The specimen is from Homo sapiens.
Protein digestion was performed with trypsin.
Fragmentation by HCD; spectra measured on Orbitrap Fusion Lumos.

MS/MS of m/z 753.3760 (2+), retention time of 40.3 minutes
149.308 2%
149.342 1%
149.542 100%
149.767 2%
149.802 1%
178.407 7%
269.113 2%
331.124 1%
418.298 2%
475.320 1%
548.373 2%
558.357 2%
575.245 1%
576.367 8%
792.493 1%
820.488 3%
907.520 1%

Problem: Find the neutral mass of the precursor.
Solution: 1504.737 Da, which is the difference m/z − 1.00728 multiplied by 2.

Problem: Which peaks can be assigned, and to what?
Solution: 269.113 [y2] | 418.298 [b1] | 475.320 [b2] | 548.373 [a3] | 558.357 [b3-18] | 576.367 [b3] | 792.493 [a5] | 820.488 [b5] | 907.520 [b6]

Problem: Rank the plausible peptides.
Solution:
  [TMTpro]-LGTPFSQDSSY: 0.99

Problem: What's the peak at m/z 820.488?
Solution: m/z 820.488 represents b5, namely the first 5 residues (LGTPF), charge 1+.

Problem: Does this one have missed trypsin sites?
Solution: None present.